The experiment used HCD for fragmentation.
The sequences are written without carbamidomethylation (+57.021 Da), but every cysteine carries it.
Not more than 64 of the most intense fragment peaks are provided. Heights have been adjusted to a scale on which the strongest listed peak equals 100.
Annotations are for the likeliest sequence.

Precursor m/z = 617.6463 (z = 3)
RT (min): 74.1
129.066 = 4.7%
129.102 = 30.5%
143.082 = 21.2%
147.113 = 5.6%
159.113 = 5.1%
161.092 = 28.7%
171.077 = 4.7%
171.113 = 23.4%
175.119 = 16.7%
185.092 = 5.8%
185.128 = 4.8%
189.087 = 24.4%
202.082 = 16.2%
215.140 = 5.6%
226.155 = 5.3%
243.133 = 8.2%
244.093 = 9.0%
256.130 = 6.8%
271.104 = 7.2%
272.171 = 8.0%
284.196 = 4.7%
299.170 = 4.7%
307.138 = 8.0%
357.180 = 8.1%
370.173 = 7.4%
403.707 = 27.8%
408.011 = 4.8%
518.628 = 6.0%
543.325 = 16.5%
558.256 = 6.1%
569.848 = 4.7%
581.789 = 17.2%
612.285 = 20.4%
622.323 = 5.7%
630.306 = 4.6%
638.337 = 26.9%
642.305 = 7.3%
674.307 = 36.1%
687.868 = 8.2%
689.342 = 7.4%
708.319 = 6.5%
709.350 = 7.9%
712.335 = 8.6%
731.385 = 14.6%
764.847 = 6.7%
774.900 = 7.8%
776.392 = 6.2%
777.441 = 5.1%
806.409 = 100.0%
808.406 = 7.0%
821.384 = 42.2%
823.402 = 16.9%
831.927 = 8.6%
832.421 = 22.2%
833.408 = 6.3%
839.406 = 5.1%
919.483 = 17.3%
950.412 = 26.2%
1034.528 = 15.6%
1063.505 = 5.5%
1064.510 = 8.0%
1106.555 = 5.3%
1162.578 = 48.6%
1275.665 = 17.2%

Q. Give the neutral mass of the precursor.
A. 1849.917 Da, which is the difference m/z − 1.00728 multiplied by 3.

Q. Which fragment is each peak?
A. 129.07 (internal GA), 129.10 (y_1-18), 147.11 (y_1), 161.09 (a_2), 171.08 (b_2-18), 171.11 (internal LG), 185.09 (internal PS), 189.09 (b_2), 202.08 (internal NS), 244.09 (internal GAD), 357.18 (internal LGAD), 403.71 (y_7^2), 558.26 (b_6-18), 581.79 (y_11^2), 622.32 (y_5), 638.34 (y_12^2), 687.87 (y_13^2), 689.34 (b_7), 709.35 (y_6), 731.39 (y_14^2), 774.90 (y_15^2), 806.41 (y_7), 823.40 (y_16-17^2), 831.93 (y_16^2), 919.48 (y_8), 1034.53 (y_9), 1162.58 (y_11), 1275.67 (y_12)

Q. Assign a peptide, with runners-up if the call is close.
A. STNSSVLGADLPSSMKEK (0.99)

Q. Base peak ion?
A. m/z 806.409 represents y_7, namely the last 7 residues (PSSMKEK), charge 1+.

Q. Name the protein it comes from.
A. Treacle protein (TCOF1, Q13428), residues 107 to 124.

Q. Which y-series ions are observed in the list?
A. y1, y5, y6, y7, y8, y9, y11, y12, y13, y14, y15 and y16.